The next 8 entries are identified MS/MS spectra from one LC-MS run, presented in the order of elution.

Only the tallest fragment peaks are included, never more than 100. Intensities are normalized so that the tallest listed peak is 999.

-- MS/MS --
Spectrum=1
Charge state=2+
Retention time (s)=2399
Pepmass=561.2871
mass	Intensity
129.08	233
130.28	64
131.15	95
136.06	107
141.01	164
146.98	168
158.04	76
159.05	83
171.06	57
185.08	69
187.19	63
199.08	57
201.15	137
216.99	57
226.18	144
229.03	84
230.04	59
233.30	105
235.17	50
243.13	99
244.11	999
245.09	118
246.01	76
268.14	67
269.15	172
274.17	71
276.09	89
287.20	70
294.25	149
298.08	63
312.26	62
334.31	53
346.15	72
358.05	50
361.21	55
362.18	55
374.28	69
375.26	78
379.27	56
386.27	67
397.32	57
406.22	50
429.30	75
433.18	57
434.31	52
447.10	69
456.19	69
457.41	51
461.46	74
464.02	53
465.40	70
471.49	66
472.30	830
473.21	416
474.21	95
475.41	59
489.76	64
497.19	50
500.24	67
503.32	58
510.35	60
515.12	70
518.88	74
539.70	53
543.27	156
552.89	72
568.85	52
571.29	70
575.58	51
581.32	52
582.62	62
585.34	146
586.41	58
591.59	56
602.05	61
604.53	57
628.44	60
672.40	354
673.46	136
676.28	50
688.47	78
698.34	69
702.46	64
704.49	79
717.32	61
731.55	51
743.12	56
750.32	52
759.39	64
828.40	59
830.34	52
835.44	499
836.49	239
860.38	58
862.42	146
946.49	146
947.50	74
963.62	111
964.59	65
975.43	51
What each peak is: 146.98 -> y1 +K | 244.11 -> y2 +P | 375.26 -> y3 +M | 472.30 -> y4 +P | 585.34 -> y5 +I | 672.40 -> y6 +S | 835.44 -> y7 +Y | 963.62 -> y8 +Q | 159.05 -> b2 +GT | 287.20 -> b3 +Q | 975.43 -> b9 | 129.08 -> y1-H2O | 226.18 -> y2-H2O | 946.49 -> y8-NH3 | 141.01 -> b2-H2O | 269.15 -> b3-H2O | 433.18 -> b4-NH3 | 860.38 -> b8-H2O | 131.15 -> a2 | 136.06 -> imm(Y) | 586.41 -> y5 13C | 673.46 -> y6 13C | 836.49 -> y7 13C | 964.59 -> y8 13C
Shortlist:
1) GTQYSIPMPK | 99%
Bond coverage: 8 of 9
Neutral mass: 1120.560 Da

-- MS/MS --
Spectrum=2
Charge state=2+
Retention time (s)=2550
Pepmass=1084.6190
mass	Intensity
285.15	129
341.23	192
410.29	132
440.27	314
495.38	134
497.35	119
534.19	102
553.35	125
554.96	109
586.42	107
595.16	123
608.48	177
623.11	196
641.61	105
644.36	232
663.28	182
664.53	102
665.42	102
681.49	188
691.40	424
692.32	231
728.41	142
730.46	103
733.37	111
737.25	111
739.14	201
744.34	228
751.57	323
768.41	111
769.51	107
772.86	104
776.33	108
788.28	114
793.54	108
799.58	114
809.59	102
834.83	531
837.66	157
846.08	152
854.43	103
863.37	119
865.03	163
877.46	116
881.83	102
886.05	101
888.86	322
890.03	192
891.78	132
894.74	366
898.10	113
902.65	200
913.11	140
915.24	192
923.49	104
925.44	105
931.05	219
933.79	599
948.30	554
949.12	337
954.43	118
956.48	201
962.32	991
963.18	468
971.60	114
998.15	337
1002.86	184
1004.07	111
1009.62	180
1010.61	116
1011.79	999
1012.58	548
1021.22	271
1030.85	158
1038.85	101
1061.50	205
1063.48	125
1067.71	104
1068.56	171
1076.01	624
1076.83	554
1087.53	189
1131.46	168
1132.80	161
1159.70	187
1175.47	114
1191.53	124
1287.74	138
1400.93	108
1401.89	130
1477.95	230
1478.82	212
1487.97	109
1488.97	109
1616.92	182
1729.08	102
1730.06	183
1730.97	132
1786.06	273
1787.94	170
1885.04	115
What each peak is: 440.27 -> y4 | 553.35 -> y5 +L | 681.49 -> y6 +Q | 768.41 -> y7 +S | 1009.62 -> y9 +QI | 1477.95 -> y14 | 837.66 -> y16++ +PV | 285.15 -> b3 +AGR | 495.38 -> b5 +PI | 691.40 -> b7 +PV | 902.65 -> b9 +PN | 1159.70 -> b12 +SGI | 1287.74 -> b13 +Q | 1400.93 -> b14 +I | 1487.97 -> b15 +S | 1729.08 -> b17 +QL | 1786.06 -> b18 +G | 962.32 -> b19++ +H | 933.79 -> y18-H2O++ | 971.60 -> b10-H2O | 1011.79 -> b20++ or y19-H2O++ | 1076.01 -> precursor-H2O++ | 692.32 -> b7 13C | 1010.61 -> y9 13C | 1478.82 -> y14 13C | 1488.97 -> b15 13C
Shortlist:
1) AGRPIPVPNSGIQISQLGHVK | 99%
Bond coverage: 12 of 20
Neutral mass: 2167.223 Da

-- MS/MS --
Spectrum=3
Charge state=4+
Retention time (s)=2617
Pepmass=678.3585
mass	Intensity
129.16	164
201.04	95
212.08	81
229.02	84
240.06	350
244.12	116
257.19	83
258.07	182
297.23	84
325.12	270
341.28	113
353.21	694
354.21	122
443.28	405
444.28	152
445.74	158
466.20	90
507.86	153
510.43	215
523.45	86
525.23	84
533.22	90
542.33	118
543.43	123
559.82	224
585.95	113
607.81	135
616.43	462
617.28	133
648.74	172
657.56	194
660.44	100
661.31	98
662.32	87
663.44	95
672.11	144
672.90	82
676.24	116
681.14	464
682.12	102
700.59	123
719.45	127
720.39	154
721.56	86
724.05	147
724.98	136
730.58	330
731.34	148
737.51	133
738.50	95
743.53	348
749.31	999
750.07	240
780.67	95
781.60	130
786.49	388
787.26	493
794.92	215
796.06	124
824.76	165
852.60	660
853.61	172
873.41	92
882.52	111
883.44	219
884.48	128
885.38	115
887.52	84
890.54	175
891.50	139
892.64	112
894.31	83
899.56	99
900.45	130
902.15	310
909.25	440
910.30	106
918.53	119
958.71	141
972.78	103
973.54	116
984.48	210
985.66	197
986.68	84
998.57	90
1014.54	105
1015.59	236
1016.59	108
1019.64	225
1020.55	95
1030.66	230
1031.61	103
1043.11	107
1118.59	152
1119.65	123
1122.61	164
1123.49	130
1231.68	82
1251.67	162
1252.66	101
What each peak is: 443.28 -> y4 | 890.54 -> y8 | 1019.64 -> y9 +E | 1118.59 -> y10 +V | 1231.68 -> y11 +L | 616.43 -> y11++ | 681.14 -> y12++ +E | 730.58 -> y13++ +V | 794.92 -> y14++ +E | 852.60 -> y15++ +D | 909.25 -> y16++ +I | 1030.66 -> y18++ +DK | 240.06 -> b2 +[-17.0265]-QQ | 353.21 -> b3 +L | 466.20 -> b4 +L | 523.45 -> b5 +G | 1122.61 -> b10 | 1251.67 -> b11 +E | 257.19 -> y2-H2O | 902.15 -> b16-H2O++ | 212.08 -> a2 | 325.12 -> a3 | 749.31 -> y20+++ or b7-NH3 | 354.21 -> b3 13C | 444.28 -> y4 13C | 1020.55 -> y9 13C | 1119.65 -> y10 13C | 1123.49 -> b10 13C | 1252.66 -> b11 13C
Shortlist:
1) [-17.0265]-QQLLGQDKIDEVELVEGRPHPAQK | 99%
Bond coverage: 15 of 23
Neutral mass: 2709.405 Da

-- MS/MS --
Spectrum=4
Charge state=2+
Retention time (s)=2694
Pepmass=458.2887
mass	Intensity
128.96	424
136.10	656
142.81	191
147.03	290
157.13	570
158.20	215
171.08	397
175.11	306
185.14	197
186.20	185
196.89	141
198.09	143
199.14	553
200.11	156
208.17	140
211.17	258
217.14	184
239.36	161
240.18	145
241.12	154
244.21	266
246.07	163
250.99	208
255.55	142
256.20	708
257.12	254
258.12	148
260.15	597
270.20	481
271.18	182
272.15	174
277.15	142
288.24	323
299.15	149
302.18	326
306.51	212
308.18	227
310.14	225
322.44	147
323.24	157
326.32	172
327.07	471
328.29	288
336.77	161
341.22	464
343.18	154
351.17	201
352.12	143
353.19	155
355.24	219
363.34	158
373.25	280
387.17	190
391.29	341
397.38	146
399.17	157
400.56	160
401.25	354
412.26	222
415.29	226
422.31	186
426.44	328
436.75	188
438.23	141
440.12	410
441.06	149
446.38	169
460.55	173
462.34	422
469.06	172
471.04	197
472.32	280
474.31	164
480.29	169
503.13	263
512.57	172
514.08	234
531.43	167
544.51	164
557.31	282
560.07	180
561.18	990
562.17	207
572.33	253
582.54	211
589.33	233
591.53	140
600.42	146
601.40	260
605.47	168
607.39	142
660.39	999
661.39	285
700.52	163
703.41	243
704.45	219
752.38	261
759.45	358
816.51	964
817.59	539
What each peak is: 147.03 -> y1 +K | 260.15 -> y2 +I | 391.29 -> y3 +M | 462.34 -> y4 +A | 561.18 -> y5 +V | 660.39 -> y6 +V | 759.45 -> y7 +V | 816.51 -> y8 +G | 157.13 -> b2 +VG | 256.20 -> b3 +V | 355.24 -> b4 +V | 373.25 -> y3-H2O | 128.96 -> a2 or y1-H2O | 562.17 -> y5 13C | 661.39 -> y6 13C | 817.59 -> y8 13C
Shortlist:
1) VGVVVAMIK | 99%
Bond coverage: 8 of 8
Neutral mass: 914.563 Da

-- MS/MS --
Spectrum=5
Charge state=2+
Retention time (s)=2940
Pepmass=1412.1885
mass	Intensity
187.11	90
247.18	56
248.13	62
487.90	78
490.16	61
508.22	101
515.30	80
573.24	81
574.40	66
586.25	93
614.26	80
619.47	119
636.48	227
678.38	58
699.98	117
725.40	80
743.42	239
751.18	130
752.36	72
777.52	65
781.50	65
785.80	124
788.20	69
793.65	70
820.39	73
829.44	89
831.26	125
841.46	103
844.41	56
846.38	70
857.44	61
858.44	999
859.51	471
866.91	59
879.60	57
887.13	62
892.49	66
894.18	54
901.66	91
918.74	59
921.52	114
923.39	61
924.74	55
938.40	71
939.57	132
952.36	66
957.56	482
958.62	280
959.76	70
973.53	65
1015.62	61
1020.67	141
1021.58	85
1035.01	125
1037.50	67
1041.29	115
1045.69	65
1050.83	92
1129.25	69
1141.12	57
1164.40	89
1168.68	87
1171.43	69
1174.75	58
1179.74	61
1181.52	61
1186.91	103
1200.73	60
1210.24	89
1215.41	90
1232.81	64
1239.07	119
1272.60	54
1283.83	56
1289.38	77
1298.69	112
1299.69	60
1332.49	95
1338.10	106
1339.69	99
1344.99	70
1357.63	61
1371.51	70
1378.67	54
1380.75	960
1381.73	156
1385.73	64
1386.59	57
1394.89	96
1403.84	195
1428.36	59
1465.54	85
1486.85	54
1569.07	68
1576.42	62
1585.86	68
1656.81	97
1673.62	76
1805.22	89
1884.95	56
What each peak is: 248.13 -> y2 +TK | 636.48 -> y5 +QFI | 921.52 -> y8 +GLD | 1020.67 -> y9 +V | 1041.29 -> y19++ | 515.30 -> b4 | 614.26 -> b5 +V | 743.42 -> b6 +E | 858.44 -> b7 +D | 957.56 -> b8 +V | 1385.73 -> b12 | 1486.85 -> b13 +T | 1585.86 -> b14 +V | 1656.81 -> b15 +A | 619.47 -> y5-NH3 | 725.40 -> b6-H2O | 841.46 -> b7-NH3 | 939.57 -> b8-H2O | 1037.50 -> b9-NH3 | 1884.95 -> b17-H2O | 859.51 -> b7 13C | 958.62 -> b8 13C | 1021.58 -> y9 13C | 1386.59 -> b12 13C
Shortlist:
1) RQETVEDVPC[+57.0215]GNTVAM[+15.9949]VGLDQFITK | 99%
Bond coverage: 13 of 24
Neutral mass: 2822.362 Da

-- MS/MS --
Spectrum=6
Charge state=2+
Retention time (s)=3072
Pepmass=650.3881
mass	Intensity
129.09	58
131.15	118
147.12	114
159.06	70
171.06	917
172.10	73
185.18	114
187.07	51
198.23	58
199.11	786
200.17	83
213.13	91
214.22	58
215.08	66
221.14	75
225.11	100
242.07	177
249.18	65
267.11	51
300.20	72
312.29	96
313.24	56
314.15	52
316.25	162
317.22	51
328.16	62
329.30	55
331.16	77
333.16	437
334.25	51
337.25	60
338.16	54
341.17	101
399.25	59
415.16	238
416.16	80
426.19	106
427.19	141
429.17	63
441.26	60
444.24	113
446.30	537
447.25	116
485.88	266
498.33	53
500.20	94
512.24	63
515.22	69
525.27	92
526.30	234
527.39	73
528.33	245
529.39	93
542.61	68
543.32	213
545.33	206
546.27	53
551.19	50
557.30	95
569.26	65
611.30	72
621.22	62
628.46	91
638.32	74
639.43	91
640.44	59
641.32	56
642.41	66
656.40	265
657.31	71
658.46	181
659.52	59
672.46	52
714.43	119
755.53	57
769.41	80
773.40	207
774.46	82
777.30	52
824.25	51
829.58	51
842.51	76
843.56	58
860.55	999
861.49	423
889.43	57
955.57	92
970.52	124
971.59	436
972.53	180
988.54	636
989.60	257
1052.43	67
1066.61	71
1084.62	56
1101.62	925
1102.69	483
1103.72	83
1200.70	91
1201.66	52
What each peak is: 147.12 -> y1 +K | 333.16 -> y2 +W | 446.30 -> y3 +L | 545.33 -> y4 +V | 658.46 -> y5 +L | 773.40 -> y6 +D | 860.55 -> y7 +S | 988.54 -> y8 +Q | 1101.62 -> y9 +L | 1200.70 -> y10 +V | 199.11 -> b2 +VV | 312.29 -> b3 +L | 642.41 -> b6 +QSD | 129.09 -> y1-H2O | 316.25 -> y2-NH3 | 429.17 -> y3-NH3 | 528.33 -> y4-NH3 | 842.51 -> y7-H2O | 970.52 -> y8-H2O | 485.88 -> y8-H2O++ | 1084.62 -> y9-NH3 | 171.06 -> a2 | 159.06 -> imm(W) | 447.25 -> y3 13C | 529.39 -> y4-NH3 13C | 546.27 -> y4 13C | 659.52 -> y5 13C | 774.46 -> y6 13C | 861.49 -> y7 13C | 989.60 -> y8 13C | 1102.69 -> y9 13C | 1201.66 -> y10 13C
Shortlist:
1) VVLQSDLVLWK | 99%
Bond coverage: 10 of 10
Neutral mass: 1298.762 Da

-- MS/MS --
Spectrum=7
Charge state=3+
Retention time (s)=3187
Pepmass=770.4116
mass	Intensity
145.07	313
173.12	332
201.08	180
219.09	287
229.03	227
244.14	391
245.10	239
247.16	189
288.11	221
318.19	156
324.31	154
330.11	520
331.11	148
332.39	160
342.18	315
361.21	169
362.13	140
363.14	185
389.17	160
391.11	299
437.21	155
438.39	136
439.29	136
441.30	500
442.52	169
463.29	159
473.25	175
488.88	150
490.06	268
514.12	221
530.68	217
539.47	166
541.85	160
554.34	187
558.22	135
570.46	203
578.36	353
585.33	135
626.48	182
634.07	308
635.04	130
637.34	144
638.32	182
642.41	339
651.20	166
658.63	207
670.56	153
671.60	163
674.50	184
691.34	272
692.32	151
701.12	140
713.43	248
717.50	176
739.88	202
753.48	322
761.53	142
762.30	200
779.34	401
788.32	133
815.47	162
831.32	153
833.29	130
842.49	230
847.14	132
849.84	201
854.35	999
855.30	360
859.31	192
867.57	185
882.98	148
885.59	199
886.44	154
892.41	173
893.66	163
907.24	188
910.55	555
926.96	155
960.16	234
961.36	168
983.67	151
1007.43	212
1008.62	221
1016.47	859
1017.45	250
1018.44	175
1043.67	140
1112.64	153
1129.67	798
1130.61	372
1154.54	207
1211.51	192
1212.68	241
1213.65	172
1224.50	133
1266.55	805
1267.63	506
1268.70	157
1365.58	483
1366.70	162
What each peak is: 642.41 -> y5 | 885.59 -> y7 +DQ | 1016.47 -> y8 +M | 1129.67 -> y9 +I | 1266.55 -> y10 +H | 634.07 -> y10++ | 1365.58 -> y11 +V | 739.88 -> y12++ +I | 854.35 -> y14++ +PM | 910.55 -> y15++ +L | 960.16 -> y16++ +V | 173.12 -> b2 +TA | 244.14 -> b3 +A | 391.11 -> b4 +F | 490.06 -> b5 +V | 831.32 -> b8 +LPM | 1043.67 -> b10 +IV | 882.98 -> b16++ | 585.33 -> b6-H2O | 145.07 -> a2 | 1017.45 -> y8 13C | 1130.61 -> y9 13C | 1267.63 -> y10 13C | 1366.70 -> y11 13C
Shortlist:
1) TAAFVLPMIVHIMDQPELQR | 99%
Bond coverage: 13 of 19
Neutral mass: 2308.213 Da

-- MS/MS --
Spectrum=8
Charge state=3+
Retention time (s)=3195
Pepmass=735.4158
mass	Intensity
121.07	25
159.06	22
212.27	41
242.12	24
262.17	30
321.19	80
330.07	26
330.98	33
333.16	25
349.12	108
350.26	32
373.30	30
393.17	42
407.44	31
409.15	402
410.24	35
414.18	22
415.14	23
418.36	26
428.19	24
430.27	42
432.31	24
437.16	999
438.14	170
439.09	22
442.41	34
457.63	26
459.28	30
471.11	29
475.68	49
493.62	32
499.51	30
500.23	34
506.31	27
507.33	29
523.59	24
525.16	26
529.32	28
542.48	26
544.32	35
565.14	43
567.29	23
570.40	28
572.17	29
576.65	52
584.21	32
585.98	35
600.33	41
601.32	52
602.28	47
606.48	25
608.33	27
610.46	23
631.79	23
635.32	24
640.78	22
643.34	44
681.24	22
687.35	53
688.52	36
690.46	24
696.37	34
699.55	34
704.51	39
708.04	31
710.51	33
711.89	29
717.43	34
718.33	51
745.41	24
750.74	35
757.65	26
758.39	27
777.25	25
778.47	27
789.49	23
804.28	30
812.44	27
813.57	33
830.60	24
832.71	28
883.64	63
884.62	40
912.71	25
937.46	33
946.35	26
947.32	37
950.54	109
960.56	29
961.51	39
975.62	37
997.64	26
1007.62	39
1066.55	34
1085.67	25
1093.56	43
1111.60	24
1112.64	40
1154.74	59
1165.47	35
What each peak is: 393.17 -> y3 +FVK | 506.31 -> y4 +I | 704.51 -> y6 +VV | 242.12 -> b2 +KL | 471.11 -> b4 +ND | 584.21 -> b5 +L | 349.12 -> b6++ +L | 812.44 -> b7 +D | 1111.60 -> b10 +ALD
Shortlist:
1) KLNDLLDALDFNQVVIFVK | 90%
Bond coverage: 9 of 18
Neutral mass: 2203.226 Da

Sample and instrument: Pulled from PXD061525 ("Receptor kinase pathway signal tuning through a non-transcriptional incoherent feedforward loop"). Derived from Arabidopsis thaliana. The study asks how CLE45 peptide signalling through the receptor kinase BAM3 regulates its downstream effector MAKR5 in Arabidopsis vascular development. MAKR5-GFP was immunoprecipitated from wild-type or bam3-2 backgrounds after mock or CLE45 treatment in three experiments (roots, seedlings, VISUAL-assay cotyledons). Interactors and MAKR5 phosphorylation were analysed by LC-MS/MS. Conditions of this sample: treatment: CLE45 peptide; material: roots; dose: 20 nM; time: 3 h treatment; extract: anti-GFP immunoprecipitate, gel lane 15-250 kDa. Protein cleavage by trypsin. The instrument used was Orbitrap Fusion. Fragment tolerance: 0.5 m/z.